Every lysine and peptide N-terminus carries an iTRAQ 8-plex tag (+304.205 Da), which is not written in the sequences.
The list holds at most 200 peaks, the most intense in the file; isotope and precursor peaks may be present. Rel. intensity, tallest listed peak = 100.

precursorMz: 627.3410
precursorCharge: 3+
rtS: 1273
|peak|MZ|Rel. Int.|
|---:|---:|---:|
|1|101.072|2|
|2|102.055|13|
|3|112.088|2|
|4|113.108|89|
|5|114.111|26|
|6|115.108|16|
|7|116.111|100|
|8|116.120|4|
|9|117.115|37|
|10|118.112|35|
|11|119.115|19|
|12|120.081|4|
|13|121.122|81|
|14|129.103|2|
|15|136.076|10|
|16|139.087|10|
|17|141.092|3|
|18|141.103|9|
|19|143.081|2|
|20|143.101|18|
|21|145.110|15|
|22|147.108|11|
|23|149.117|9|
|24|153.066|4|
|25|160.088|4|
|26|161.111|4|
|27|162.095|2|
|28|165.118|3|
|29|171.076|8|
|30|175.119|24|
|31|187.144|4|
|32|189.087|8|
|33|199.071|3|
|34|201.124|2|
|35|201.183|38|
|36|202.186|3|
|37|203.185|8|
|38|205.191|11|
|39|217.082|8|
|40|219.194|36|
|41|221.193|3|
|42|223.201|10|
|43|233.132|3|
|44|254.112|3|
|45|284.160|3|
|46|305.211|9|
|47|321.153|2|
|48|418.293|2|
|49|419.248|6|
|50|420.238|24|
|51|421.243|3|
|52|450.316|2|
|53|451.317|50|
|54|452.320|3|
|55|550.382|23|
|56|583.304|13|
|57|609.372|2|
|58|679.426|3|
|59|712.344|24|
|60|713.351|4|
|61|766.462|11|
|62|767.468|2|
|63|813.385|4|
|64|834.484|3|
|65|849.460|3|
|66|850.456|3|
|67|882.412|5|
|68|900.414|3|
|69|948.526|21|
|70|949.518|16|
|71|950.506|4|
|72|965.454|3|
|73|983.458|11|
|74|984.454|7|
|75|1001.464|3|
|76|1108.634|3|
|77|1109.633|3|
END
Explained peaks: 451.317 is y1 | 550.382 is y2 | 679.426 is y3 | 766.462 is y4 | 420.238 is b1 | 583.304 is b2 | 712.344 is b3 | 813.385 is b4 | 900.414 is b5 | 1001.464 is b6 | 882.412 is b5-H2O | 983.458 is b6-H2O | 102.055 is E immonium | 136.076 is Y immonium | 305.211 is cleaved tag | 113.108 is reporter | 114.111 is reporter | 115.108 is reporter | 116.111 is reporter | 116.120 is reporter | 117.115 is reporter | 118.112 is reporter | 119.115 is reporter | 121.122 is reporter | 421.243 is b1 iso1 | 452.320 is y1 iso1 | 713.351 is b3 iso1 | 767.468 is y4 iso1 | 984.454 is b6-H2O iso1
Suggested sequence: DYETSTLSEVK (prob. 99%)
Modifications: only the fixed ones | Formula: C68[13C]14H134N18[15N]2O29 | Error: -1.3 ppm | Share of listed intensity explained: 64%

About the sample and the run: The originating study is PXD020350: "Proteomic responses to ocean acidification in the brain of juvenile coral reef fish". The sample analysed here came from Acanthochromis polyacanthus. Digestion: trypsin. MS used: Q Exactive HF.